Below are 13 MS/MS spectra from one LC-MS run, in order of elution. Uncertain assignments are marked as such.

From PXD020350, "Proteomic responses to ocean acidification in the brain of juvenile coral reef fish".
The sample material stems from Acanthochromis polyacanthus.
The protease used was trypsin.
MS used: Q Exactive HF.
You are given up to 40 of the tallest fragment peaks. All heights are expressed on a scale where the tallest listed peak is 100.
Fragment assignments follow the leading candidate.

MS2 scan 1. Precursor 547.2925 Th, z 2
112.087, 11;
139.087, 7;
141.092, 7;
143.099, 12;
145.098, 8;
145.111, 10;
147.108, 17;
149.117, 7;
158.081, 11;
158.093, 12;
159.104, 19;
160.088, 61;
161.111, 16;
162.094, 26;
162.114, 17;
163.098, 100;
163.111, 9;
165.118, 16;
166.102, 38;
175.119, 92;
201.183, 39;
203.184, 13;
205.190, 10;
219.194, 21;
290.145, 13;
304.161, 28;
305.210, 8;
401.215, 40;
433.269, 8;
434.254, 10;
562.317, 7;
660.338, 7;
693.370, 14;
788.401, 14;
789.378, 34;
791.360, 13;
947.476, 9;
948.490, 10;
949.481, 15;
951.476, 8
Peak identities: 175.119 -> y1+; 304.161 -> y2+; 401.215 -> y3+; 660.338 -> y6+; 434.254 -> b1+; 693.370 -> b4+; 158.093 -> y1-NH3+; 112.087 -> immonium R-NH3; 305.210 -> tag ion
Putative IDs: {"(+304.21)-EASTPER": "30%"}

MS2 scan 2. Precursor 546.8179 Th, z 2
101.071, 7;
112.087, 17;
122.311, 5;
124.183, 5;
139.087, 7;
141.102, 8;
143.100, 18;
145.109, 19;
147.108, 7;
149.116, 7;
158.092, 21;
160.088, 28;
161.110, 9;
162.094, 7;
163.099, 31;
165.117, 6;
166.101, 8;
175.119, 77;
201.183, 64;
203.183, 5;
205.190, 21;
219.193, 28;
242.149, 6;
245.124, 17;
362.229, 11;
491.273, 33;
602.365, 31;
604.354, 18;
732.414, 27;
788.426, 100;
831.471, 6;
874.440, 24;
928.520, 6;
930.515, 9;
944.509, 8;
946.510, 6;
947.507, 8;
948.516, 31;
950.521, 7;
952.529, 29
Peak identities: 175.119 -> y1+; 602.365 -> y5+; 362.229 -> b1+; 491.273 -> b2+; 604.354 -> b3+; 732.414 -> b4+; 831.471 -> b5+; 158.092 -> y1-NH3+; 245.124 -> y2-NH3+; 101.071 -> immonium Q; 112.087 -> immonium R-NH3
Putative IDs: {"(+304.21)-GEIQVSR": "65%"}

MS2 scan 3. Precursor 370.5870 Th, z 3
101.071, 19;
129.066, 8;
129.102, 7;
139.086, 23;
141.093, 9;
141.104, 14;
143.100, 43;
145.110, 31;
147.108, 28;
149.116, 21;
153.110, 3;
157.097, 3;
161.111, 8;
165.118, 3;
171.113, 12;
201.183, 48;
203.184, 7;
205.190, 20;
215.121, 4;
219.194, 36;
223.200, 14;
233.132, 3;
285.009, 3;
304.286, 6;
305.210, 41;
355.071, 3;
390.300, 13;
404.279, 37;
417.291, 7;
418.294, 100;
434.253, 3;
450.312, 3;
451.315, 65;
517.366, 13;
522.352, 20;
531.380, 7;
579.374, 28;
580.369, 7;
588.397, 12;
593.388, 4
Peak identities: none made
Putative IDs: no peptide assigned

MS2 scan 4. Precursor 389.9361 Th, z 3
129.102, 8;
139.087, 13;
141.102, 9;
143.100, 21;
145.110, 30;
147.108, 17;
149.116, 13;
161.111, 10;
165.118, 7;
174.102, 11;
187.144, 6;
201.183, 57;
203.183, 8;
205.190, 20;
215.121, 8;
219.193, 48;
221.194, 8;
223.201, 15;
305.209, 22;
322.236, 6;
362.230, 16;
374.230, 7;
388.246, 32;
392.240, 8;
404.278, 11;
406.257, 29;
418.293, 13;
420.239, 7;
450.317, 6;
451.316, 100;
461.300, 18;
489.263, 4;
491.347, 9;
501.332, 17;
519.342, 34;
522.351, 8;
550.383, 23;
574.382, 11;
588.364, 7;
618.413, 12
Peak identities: none made
Putative IDs: no reliable match

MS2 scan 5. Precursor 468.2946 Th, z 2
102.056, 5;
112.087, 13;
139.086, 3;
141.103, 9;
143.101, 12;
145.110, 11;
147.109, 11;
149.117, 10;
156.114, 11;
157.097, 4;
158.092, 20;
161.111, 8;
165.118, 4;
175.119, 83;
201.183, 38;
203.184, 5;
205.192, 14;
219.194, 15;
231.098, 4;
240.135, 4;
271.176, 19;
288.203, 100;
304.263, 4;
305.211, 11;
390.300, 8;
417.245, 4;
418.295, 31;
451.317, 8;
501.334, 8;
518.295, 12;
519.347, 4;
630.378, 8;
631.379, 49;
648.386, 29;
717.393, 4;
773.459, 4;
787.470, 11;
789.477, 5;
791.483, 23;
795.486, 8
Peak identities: none made
Putative IDs: no peptide assigned

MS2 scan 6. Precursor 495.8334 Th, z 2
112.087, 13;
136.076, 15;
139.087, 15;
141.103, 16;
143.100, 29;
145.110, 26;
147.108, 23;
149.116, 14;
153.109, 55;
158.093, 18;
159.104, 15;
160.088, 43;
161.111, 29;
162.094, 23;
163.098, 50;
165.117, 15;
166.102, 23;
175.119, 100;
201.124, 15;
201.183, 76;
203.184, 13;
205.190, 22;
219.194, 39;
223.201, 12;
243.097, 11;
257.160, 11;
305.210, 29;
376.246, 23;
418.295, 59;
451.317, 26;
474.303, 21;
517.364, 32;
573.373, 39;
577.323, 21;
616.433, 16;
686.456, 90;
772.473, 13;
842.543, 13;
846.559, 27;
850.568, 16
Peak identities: none made
Putative IDs: unknown

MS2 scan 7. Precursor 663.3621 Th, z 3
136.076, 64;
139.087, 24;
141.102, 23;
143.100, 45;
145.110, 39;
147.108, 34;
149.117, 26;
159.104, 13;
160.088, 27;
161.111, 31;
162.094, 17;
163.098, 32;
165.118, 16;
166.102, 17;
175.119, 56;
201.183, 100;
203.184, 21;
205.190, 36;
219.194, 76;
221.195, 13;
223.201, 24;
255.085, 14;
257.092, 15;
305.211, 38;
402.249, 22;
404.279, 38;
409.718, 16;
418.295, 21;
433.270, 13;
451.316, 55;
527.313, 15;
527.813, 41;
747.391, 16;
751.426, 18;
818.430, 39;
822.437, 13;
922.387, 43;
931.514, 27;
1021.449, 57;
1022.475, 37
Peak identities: none made
Putative IDs: no reliable match

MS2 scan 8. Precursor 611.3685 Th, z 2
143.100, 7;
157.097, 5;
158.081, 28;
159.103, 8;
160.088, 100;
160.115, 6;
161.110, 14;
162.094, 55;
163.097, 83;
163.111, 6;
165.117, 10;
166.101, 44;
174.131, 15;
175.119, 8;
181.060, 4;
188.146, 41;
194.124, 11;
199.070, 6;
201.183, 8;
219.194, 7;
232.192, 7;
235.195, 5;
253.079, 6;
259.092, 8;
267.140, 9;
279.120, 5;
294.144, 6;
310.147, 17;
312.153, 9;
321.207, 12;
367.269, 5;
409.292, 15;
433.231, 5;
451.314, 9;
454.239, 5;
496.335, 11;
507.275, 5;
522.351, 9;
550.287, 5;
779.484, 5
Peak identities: 451.314 -> y1+; 522.351 -> y2+; 779.484 -> y5+; 199.070 -> b2-H2O+; 312.153 -> b3-H2O+
Putative IDs: {"(+42.01)-SSLLGTVAK(+304.21)": "40%"}

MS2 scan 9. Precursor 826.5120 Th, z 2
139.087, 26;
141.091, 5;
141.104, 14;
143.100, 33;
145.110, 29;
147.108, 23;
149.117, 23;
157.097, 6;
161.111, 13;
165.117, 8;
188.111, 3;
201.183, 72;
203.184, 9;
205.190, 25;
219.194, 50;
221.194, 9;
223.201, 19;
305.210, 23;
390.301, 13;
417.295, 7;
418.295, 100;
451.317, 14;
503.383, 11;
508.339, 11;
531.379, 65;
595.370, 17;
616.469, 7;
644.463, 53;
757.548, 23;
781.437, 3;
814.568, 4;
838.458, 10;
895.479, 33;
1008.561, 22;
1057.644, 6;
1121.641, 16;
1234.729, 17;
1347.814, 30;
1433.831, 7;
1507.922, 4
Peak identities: 451.317 -> y1+; 1008.561 -> y6+; 1121.641 -> y7+; 1234.729 -> y8+; 418.295 -> b1+; 531.379 -> b2+; 644.463 -> b3+; 390.301 -> a1+; 503.383 -> a2+; 616.469 -> a3+; 305.210 -> tag ion
Putative IDs: {"(+304.21)-LILSDNQLK(+304.21)": "55%"}

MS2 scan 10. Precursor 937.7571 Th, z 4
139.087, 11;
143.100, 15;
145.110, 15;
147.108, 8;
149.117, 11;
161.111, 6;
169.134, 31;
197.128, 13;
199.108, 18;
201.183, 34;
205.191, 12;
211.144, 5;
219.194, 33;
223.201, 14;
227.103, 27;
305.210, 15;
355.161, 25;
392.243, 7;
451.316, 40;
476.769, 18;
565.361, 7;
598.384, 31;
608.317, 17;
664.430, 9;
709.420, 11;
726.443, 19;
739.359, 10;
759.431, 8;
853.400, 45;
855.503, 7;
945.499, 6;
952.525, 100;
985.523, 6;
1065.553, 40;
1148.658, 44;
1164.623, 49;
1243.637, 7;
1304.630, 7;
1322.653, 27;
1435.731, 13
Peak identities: none made
Putative IDs: no peptide assigned
A peptide near this m/z would explain some peaks: (+304.21)-SSEMNVLVPNK(+304.21)DGEFTEIPVPEQFK(+304.21)/4 at m/z 937.51, with 451.316 -> y1+; 598.384 -> y2+; 608.317 -> b3+; 726.443 -> y3+; 739.359 -> b4+; 853.400 -> b5+; 1065.553 -> b7+; 1148.658 -> y7+; 1164.623 -> b8+

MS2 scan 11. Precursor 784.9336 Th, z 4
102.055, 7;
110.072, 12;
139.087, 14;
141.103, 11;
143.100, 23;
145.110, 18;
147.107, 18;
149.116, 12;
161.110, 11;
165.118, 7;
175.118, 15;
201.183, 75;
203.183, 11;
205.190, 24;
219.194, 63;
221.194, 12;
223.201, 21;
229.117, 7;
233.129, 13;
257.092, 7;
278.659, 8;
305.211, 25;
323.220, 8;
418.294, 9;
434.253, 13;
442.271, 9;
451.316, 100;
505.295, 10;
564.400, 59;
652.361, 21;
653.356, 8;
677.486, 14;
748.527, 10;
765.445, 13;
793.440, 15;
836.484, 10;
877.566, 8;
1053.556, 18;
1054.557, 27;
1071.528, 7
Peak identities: none made
Putative IDs: unidentified

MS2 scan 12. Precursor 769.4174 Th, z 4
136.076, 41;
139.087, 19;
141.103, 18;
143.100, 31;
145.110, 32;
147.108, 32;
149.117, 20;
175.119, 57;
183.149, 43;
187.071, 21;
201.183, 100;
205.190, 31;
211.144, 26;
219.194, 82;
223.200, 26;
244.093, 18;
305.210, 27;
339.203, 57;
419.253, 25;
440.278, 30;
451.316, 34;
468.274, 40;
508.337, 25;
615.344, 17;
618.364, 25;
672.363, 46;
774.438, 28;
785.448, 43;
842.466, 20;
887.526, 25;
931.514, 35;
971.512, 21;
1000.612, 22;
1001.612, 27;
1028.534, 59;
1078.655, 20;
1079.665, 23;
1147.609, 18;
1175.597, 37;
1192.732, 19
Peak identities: none made
Putative IDs: no peptide assigned

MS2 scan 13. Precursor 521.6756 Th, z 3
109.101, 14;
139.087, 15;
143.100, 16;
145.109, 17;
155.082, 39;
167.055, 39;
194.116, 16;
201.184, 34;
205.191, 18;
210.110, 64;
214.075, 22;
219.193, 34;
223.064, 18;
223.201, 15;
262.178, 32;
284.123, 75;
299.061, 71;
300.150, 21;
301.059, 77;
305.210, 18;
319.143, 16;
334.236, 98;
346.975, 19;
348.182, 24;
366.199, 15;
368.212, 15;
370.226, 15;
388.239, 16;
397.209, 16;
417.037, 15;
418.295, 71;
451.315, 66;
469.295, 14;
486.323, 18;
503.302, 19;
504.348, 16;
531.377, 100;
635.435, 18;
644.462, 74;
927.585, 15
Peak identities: none made
Putative IDs: no reliable match